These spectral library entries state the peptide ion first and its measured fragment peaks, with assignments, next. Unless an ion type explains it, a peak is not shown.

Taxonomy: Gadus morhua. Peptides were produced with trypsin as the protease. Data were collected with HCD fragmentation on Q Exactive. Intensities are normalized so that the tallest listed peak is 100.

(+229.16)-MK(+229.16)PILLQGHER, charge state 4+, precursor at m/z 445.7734
110.072	32	Imm-H
112.087	2	Imm-R-NH3
158.093	3	y_1-NH3
167.093	3	int. GH-CO
175.119	22	y_1
195.088	8	int. GH
221.114	6	y_3^2+
230.171	37	intact tag
249.625	4	y_4^2+
267.109	3	int. HE
287.135	2	y_2-NH3
304.162	10	y_2
304.649	4	y_5-H2O^2+
305.142	5	y_5-NH3^2+
306.120	7	int. GHE-H2O
324.131	4	int. GHE
333.215	2	a_1
359.738	61	b_2^2+
361.211	5	b_1
408.264	10	b_3^2+
424.194	3	y_3-NH3
441.221	8	y_3
452.189	3	int. QGHE
464.807	100	b_4^2+
481.216	4	y_4-NH3
498.242	39	y_4
521.349	60	b_5^2+
522.800	2	y_9-H2O^2+
577.891	8	b_6^2+
608.291	6	y_5-H2O
609.274	24	y_5-NH3
626.301	25	y_5
722.360	2	y_6-NH3
739.386	14	y_6
852.470	3	y_7
928.606	3	b_4
1041.690	2	b_5
Reliability: 0.99

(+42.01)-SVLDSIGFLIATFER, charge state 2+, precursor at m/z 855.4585
120.081	9	Imm-F
158.092	9	y_1-NH3
175.119	30	y_1
201.123	5	a_2
211.108	68	b_2-H2O
229.118	55	b_2
287.135	5	y_2-NH3
298.140	28	int. LDS-H2O
304.161	6	y_2
314.207	13	a_3
316.150	12	int. LDS
318.181	17	int. IGF
328.186	20	int. VLD
342.202	42	b_3
434.204	7	y_3-NH3
439.218	5	b_4-H2O
451.230	9	y_3
457.228	13	b_4
526.250	16	b_5-H2O
544.261	11	b_5
552.278	14	y_4
623.315	31	y_5
639.334	6	b_6-H2O
714.366	7	b_7
736.399	26	y_6
849.482	23	y_7
996.552	25	y_8
1053.571	100	y_9
1166.653	12	y_10
1253.686	16	y_11
1368.716	18	y_12
Reliability: 0.99

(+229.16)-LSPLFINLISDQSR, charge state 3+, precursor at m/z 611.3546
120.081	61	Imm-F
158.092	4	y_1-NH3
175.119	16	y_1
183.113	3	int. IS-H2O
200.140	10	int. IN-CO
201.124	3	int. IS
228.134	16	int. IN
230.170	16	intact tag
233.165	7	int. LF-CO
244.093	4	int. DQ
245.124	5	y_2-NH3
261.160	3	int. LF
262.151	4	y_2
315.259	5	a_1
331.125	4	int. SDQ
341.218	3	int. INL
343.254	16	b_1
372.199	4	y_3-H2O
373.183	5	y_3-NH3
375.203	3	int. FIN
390.210	36	y_3
402.292	3	a_2
412.276	5	b_2-H2O
430.286	33	b_2
505.237	11	y_4
509.329	3	b_3-H2O
527.339	2	b_3
575.241	3	y_5-NH3
592.269	71	y_5
640.424	89	b_4
687.342	3	y_6-H2O
705.353	55	y_6
759.497	26	a_5
787.492	100	b_5
818.438	15	y_7
872.581	2	a_6
900.576	11	b_6
915.452	6	y_8-NH3
932.480	31	y_8
1014.618	15	b_7
1045.562	5	y_9
Reliability: 0.99

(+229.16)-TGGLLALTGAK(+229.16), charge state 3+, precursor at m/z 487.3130
141.066	3	int. TG-H2O
157.134	5	int. LA-CO
159.077	7	int. TG
185.129	4	int. LA
187.144	3	int. LT-CO
197.129	3	int. LT-H2O
215.139	7	int. LT
230.170	38	intact tag
331.218	4	b_1
350.731	3	y_5-H2O^2+
376.276	47	y_1
388.240	2	b_2
445.261	23	b_3
447.313	30	y_2
504.335	89	y_3
530.351	25	a_4
558.345	100	b_4
587.373	6	y_4-H2O
605.383	56	y_4
643.434	11	a_5
671.430	90	b_5
700.457	7	y_5-H2O
714.472	7	a_6
718.467	6	y_5
742.467	80	b_6
771.493	4	y_6-H2O
789.504	3	y_6
855.551	7	b_7
Reliability: 0.99

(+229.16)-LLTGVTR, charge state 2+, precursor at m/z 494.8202
112.087	10	Imm-R-NH3
158.092	27	y_1-NH3
175.119	83	y_1
230.170	94	intact tag
258.144	4	int. TGV
259.140	35	y_2-NH3
276.166	7	y_2
315.259	24	a_1
343.253	36	b_1
358.208	5	y_3-NH3
371.228	3	int. LTGV
375.234	3	y_3
428.343	5	a_2
432.255	9	y_4
456.337	23	b_2
485.815	12	p-H2O^2+
516.277	6	y_5-NH3
533.303	19	y_5
539.375	4	b_3-H2O
557.385	24	b_3
596.396	10	b_4-H2O
614.407	100	b_4
629.360	4	y_6-NH3
646.387	36	y_6
685.480	28	a_5
713.475	51	b_5
796.512	3	b_6-H2O
814.523	10	b_6
Reliability: 0.99

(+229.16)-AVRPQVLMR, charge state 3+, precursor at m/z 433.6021
112.087	25	Imm-R-NH3
158.092	27	y_1-NH3
175.119	100	y_1
230.170	91	intact tag
273.213	8	a_1
278.692	21	b_3^2+
289.133	20	y_2-NH3
301.207	46	b_1
306.159	16	y_2
318.705	7	b_4-NH3^2+
325.187	14	int. PQV
363.702	10	y_6-NH3^2+
372.215	12	y_6^2+
372.281	10	a_2
391.247	21	b_5^2+
400.276	43	b_2
402.217	7	y_3-NH3
419.243	29	y_3
438.271	6	int. PQVL
440.782	26	b_6^2+
441.752	7	y_7-NH3^2+
450.266	5	y_7^2+
497.324	38	b_7^2+
499.800	9	y_8^2+
518.312	36	y_4
539.351	65	b_3-NH3
562.847	11	b_8^2+
629.344	29	y_5-NH3
646.371	17	y_5
653.429	5	b_4
743.424	81	y_6
764.462	16	b_5-NH3
882.497	10	y_7-NH3
Reliability: 0.99